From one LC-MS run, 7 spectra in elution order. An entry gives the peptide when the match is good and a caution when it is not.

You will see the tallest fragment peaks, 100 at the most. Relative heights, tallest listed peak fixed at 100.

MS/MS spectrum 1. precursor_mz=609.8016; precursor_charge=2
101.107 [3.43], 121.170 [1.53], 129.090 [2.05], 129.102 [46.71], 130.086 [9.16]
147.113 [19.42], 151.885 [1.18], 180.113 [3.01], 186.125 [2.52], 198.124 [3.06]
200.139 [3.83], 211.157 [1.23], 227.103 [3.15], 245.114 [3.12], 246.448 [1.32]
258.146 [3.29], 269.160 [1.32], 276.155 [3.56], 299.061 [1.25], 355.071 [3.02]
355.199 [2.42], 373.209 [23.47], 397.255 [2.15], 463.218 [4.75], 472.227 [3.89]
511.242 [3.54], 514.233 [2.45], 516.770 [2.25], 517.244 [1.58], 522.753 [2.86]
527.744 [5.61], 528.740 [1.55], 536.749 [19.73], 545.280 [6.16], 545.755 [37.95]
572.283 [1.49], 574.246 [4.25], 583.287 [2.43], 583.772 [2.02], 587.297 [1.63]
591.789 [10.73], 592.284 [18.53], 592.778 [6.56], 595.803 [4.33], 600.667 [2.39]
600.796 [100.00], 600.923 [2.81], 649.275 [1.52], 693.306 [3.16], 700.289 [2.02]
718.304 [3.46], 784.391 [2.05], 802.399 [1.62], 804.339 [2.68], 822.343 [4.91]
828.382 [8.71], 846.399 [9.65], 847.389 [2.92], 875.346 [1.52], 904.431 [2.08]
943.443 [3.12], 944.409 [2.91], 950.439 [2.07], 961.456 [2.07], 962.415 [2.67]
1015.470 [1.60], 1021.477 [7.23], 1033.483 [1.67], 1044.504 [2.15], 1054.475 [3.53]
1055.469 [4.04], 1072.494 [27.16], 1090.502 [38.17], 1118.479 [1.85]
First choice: unidentified
Measured neutral mass: 1217.589 Da

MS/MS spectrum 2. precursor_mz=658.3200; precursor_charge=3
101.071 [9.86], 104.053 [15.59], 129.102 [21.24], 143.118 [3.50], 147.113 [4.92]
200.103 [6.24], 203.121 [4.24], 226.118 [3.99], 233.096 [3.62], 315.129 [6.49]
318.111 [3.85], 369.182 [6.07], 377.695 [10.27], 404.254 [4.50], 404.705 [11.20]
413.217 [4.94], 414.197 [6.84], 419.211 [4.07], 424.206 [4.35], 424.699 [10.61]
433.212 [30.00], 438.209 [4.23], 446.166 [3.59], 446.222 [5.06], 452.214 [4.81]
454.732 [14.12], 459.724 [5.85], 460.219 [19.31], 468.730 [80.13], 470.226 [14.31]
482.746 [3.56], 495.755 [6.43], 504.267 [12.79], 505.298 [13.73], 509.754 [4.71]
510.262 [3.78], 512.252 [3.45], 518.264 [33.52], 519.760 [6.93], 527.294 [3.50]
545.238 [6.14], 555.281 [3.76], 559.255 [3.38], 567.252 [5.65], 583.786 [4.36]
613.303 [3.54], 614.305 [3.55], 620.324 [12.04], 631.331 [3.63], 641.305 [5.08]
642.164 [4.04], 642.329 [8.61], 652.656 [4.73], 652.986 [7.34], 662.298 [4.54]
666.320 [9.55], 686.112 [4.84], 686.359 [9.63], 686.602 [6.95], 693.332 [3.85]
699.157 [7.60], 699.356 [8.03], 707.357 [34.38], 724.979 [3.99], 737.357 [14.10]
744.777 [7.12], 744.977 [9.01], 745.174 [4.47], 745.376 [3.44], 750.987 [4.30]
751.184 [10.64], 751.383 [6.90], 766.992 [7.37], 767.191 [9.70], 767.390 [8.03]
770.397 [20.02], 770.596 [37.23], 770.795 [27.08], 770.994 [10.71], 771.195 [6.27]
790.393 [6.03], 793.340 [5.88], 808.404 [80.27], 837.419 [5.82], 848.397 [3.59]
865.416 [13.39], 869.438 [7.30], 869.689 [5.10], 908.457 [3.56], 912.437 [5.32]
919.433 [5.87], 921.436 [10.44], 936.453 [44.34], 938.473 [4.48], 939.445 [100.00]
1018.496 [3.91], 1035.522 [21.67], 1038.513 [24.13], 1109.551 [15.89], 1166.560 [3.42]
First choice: unknown
Measured neutral mass: 1971.938 Da

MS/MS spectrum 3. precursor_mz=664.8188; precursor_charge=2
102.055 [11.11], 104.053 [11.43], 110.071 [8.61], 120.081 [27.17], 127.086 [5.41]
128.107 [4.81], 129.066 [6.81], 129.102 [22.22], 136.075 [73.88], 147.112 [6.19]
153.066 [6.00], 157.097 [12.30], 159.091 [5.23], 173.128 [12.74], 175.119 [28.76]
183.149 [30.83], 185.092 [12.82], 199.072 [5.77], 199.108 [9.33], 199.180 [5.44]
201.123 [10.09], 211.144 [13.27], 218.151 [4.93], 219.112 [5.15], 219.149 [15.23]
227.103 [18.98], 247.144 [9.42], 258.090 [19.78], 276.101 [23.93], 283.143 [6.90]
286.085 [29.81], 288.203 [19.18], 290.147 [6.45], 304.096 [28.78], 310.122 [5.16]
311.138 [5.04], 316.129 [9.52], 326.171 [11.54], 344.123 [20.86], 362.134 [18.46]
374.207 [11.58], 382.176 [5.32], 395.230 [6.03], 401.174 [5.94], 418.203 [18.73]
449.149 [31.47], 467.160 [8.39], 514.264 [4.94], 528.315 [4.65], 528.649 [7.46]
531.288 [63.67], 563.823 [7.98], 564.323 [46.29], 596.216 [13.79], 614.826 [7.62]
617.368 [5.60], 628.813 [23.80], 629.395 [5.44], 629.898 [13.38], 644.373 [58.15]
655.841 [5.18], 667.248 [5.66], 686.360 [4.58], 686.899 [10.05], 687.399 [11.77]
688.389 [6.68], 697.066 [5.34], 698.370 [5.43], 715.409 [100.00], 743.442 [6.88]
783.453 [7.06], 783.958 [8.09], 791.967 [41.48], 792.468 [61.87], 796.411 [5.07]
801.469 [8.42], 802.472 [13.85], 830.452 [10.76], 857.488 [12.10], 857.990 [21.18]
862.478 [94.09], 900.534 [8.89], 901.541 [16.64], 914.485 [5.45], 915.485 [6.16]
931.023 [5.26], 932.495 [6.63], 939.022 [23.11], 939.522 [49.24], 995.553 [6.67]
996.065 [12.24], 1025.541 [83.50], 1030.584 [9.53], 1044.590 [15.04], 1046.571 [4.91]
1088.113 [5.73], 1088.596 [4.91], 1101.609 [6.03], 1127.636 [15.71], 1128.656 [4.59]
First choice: EC[Propionamide]YFAILQDR (moderate)
Measured neutral mass: 1327.623 Da
What each peak is: 102.055: a1 | 120.081: imm(F) | 136.075: imm(Y) | 175.119: y1 | 219.112: internal-FA | 276.101: a2 | 283.143: internal-YF-CO | 286.085: b2-H2O | 290.147: y2 | 304.096: b2 | 311.138: internal-YF | 382.176: internal-YFA | 401.174: y3-NH3 | 418.203: y3 | 449.149: b3-H2O | 467.160: b3 | 514.264: y4-NH3 | 531.288: y4 | 596.216: b4-H2O | 644.373: y5 | 667.248: b5-H2O | 715.409: y6 | 862.478: y7 | 1025.541: y8

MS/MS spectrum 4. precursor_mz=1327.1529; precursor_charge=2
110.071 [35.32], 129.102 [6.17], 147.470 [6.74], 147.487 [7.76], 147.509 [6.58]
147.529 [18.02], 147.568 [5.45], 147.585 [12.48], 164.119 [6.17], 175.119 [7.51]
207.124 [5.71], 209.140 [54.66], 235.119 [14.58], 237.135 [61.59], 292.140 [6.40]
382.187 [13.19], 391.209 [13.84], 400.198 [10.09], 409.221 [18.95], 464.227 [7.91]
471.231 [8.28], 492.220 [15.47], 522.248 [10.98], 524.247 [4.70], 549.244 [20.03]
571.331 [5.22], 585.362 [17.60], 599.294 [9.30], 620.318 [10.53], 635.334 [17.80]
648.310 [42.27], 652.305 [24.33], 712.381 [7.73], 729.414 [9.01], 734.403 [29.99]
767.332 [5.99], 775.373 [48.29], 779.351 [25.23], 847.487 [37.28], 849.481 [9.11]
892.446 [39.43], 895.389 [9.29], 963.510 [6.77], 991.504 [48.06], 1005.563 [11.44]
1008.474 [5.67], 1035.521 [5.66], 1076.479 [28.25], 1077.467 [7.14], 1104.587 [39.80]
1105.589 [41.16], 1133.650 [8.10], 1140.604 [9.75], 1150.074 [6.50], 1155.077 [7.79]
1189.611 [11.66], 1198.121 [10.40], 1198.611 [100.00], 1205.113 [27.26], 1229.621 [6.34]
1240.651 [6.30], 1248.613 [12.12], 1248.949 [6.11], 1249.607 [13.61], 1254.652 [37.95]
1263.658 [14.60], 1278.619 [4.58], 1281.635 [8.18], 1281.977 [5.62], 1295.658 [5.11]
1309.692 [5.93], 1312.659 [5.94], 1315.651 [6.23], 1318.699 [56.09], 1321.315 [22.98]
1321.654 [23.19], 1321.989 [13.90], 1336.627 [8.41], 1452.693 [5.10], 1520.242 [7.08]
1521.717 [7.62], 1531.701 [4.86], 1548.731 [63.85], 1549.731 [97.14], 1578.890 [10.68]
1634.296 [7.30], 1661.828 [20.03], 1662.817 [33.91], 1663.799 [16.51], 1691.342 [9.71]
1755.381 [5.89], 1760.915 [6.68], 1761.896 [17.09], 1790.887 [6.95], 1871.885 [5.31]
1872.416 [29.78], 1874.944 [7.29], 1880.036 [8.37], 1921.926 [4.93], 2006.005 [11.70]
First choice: AADPHGVMLVIPSDQ[Deamidated]LIQDQDSFR (weak); alternatively AADPHGVMLVIPSDQLIQDQDSFR picked at isotope +1 (very weak)
The 1 Da shift has two readings: isotope or deamidation.
Measured neutral mass: 2652.291 Da
What each peak is (first sequence): 110.071: imm(H) | 175.119: y1 | 292.140: internal-PHG | 391.209: y3-H2O | 409.221: y3 | 464.227: a5 | 492.220: b5 | 522.248: internal-PHGVM | 524.247: y4 | 549.244: b6 | 620.318: a7 | 635.334: internal-PHGVML | 648.310: b7 | 652.305: y5 | 767.332: y6 | 779.351: b8 | 892.446: b9 | 895.389: y7 | 963.510: a10 | 991.504: b10 | 1008.474: y8 | 1104.587: b11 | 1105.589: b11 iso1 | 1150.074: y20++ | 1189.611: y21-H2O++ | 1198.611: y21++ | 1531.701: y13-H2O | 1549.731: y13 | 1662.817: y14 | 1874.944: y16 | 2006.005: y17

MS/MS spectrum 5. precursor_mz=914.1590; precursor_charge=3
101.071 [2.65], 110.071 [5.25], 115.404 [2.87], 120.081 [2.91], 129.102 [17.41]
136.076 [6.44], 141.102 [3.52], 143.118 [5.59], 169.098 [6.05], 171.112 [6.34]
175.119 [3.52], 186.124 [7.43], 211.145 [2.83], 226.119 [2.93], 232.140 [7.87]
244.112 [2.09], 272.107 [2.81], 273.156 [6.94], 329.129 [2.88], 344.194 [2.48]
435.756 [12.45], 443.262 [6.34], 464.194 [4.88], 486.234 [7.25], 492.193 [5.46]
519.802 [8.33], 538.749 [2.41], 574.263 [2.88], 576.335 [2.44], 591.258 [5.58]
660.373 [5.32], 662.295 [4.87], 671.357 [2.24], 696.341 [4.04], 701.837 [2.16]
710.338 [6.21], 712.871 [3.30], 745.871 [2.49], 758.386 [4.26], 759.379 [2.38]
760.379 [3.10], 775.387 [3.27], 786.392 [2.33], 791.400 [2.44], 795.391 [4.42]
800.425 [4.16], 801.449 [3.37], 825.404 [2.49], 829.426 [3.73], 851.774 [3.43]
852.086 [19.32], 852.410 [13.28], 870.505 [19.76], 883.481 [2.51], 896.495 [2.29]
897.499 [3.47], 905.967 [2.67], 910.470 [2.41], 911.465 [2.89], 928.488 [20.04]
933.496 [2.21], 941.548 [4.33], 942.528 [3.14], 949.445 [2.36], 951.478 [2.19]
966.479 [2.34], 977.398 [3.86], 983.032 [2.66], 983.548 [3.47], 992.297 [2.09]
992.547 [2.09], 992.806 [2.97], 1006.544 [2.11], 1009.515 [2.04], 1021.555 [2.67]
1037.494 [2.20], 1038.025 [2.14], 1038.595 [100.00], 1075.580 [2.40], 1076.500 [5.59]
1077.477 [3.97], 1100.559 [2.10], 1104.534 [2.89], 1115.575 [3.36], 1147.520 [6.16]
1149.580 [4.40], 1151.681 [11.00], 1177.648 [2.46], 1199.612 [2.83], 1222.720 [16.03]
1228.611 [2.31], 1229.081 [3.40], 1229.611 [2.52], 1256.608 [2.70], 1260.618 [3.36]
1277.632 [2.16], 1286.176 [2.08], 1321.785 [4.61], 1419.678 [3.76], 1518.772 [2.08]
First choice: VASGKPPYQPC[Propionamide]GYVALPAPLSLLDGR (moderate)
Measured neutral mass: 2739.455 Da
What each peak is: 101.071: imm(Q) | 136.076: imm(Y) | 141.102: internal-PA-CO | 143.118: a2 | 169.098: internal-PA | 171.112: b2 | 175.119: y1 | 186.124: internal-GK | 211.145: internal-LP | 226.119: internal-QP | 232.140: y2 | 244.112: internal-PC[Propionamide]-CO | 272.107: internal-PC[Propionamide] | 273.156: internal-SGK | 329.129: internal-PC[Propionamide]G | 344.194: internal-ASGK | 435.756: y8++ | 443.262: b5 | 486.234: internal-PPYQ | 492.193: internal-PC[Propionamide]GY | 519.802: y10++ | 576.335: y11++ | 591.258: internal-PC[Propionamide]GYV | 660.373: y6 | 662.295: internal-PC[Propionamide]GYVA | 701.837: b13-NH3++ | 710.338: b13++ | 786.392: b15-H2O++ | 795.391: b15++ | 800.425: b8 | 870.505: y8 | 910.470: b9-H2O | 911.465: b9-NH3 | 928.488: b9 | 941.548: y9 | 1021.555: y10-NH3 | 1038.595: y10 | 1151.681: y11 | 1222.720: y12 | 1228.611: a12 | 1229.611: a12 iso1 | 1256.608: b12 | 1321.785: y13 | 1419.678: b13

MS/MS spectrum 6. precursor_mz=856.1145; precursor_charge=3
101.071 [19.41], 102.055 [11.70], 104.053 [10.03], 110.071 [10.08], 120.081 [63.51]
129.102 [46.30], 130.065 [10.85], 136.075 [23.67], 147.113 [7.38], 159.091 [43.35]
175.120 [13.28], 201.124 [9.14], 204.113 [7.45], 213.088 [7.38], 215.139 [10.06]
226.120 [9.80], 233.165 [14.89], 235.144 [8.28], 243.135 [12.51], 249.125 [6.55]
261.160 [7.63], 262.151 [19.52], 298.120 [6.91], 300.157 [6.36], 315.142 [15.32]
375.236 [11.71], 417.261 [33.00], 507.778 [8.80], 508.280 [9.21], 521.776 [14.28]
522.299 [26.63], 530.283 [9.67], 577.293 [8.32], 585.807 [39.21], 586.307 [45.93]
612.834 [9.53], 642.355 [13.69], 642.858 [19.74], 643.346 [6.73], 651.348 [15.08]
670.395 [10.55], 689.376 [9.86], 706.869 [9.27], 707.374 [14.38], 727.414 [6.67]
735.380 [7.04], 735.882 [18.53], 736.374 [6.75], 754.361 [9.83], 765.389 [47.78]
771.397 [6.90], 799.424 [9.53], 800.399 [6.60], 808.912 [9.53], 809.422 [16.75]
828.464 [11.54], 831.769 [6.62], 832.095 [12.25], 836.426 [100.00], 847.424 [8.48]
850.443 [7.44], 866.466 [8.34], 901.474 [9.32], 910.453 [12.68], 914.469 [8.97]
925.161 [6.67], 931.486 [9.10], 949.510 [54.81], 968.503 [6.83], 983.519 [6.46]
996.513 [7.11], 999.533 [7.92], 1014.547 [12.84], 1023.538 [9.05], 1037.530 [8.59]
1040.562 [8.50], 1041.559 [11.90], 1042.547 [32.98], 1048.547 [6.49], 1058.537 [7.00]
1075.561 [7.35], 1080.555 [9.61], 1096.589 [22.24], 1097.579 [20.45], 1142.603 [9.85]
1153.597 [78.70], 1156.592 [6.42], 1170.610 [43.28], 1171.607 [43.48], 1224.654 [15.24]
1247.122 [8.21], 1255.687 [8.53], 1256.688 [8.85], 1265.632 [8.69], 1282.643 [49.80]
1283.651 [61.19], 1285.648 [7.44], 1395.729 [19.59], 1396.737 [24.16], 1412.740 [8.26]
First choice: FIRPGVGEWQIEGFLANEFISR picked at isotope +1 (very strong)
Monoisotopic mass: 2564.3176 Da; Measured neutral mass: 2565.322 Da (M+1 peak); Residues the ladder does not order: F1-I2, P4-V6, G7-W9
What each peak is: 101.071: imm(Q) | 102.055: imm(E) | 120.081: imm(F) | 159.091: imm(W) | 175.120: y1 | 201.124: internal-IS | 215.139: internal-IE-CO | 233.165: a2 | 243.135: internal-IE | 261.160: b2 | 262.151: y2 | 300.157: internal-IEG | 375.236: y3 | 417.261: b3 | 521.776: b9++ | 522.299: y4 | 585.807: b10++ | 586.307: b10++ iso1 | 642.355: b11++ | 642.858: b11++ iso1 | 651.348: y5 | 670.395: b6 | 706.869: b12++ | 707.374: b12++ iso1 | 735.380: b13++ | 735.882: b13++ iso1 | 765.389: y6 | 800.399: b14-NH3++ | 808.912: b14++ | 836.426: y7 | 949.510: y8 | 1014.547: a9 | 1042.547: b9 | 1096.589: y9 | 1142.603: a10 | 1153.597: y10 | 1170.610: b10 | 1171.607: b10 iso1 | 1282.643: y11 | 1283.651: y11 iso1 | 1395.729: y12 | 1396.737: y12 iso1 | 1412.740: b12

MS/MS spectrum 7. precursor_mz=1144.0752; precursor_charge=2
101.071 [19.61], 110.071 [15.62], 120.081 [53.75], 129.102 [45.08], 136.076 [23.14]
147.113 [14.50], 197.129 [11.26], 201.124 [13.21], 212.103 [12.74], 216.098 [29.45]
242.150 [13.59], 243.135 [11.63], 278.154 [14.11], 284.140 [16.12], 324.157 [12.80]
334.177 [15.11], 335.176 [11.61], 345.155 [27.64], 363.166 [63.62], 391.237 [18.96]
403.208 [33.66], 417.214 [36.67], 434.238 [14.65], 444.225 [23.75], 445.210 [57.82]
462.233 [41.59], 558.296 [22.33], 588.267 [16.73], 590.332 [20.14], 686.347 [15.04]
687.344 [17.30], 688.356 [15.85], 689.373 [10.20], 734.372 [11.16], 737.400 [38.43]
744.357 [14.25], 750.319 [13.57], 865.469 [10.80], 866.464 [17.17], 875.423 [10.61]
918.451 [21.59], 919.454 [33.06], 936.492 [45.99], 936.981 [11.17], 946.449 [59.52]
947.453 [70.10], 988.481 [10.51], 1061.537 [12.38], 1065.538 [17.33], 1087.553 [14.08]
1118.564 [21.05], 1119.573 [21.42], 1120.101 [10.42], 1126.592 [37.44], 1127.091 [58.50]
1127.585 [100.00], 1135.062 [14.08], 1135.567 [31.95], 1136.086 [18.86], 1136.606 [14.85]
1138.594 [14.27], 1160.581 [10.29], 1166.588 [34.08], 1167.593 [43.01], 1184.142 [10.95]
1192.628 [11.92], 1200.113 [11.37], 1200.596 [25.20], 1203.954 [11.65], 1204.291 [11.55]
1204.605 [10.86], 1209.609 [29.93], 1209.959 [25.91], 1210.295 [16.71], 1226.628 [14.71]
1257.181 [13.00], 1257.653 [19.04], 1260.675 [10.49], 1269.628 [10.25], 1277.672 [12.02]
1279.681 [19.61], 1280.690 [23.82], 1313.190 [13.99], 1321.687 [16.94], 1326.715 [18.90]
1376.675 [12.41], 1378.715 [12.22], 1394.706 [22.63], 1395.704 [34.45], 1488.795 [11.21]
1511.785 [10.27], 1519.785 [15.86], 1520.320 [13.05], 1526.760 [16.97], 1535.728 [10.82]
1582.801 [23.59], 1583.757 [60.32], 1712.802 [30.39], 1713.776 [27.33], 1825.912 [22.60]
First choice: QSFVLEGMDLTEAQFAQLMK picked at isotope +1 (strong)
Monoisotopic mass: 2285.1072 Da; Measured neutral mass: 2286.136 Da (M+1 peak); Residues the ladder does not order: Q1-S2, L5-M8, A16-Q17
What each peak is: 101.071: a1 | 120.081: imm(F) | 129.102: y1-H2O | 147.113: y1 | 216.098: b2 | 278.154: y2 | 334.177: internal-SFV | 335.176: a3 | 345.155: b3-H2O | 363.166: b3 | 391.237: y3 | 434.238: a4 | 444.225: b4-H2O | 445.210: b4-NH3 | 462.233: b4 | 558.296: b5-NH3 | 590.332: y5 | 686.347: b6-H2O | 687.344: b6-NH3 | 737.400: y6 | 744.357: b7-NH3 | 865.469: y7 | 936.492: y8 | 1065.538: y9 | 1135.062: parent-NH3++ | 1135.567: parent-NH3++ iso1 | 1166.588: y10 | 1167.593: y10 iso1 | 1279.681: y11 | 1280.690: y11 iso1 | 1376.675: y12-H2O | 1394.706: y12 | 1395.704: y12 iso1

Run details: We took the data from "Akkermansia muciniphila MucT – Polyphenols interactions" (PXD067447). Source organism: Akkermansia muciniphila ATCC BAA-835. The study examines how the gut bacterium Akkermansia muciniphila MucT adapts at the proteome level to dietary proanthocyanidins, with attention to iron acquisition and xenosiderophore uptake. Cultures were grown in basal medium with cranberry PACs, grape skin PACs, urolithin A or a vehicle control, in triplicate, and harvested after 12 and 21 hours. The sample: strain: MucT (ATCC BAA-835); material: cells; medium: basal medium; treatment: vehicle control; time: 21 h. Peptides were produced with trypsin as the protease. The instrument in this experiment was Orbitrap Exploris 480; ions were fragmented by HCD.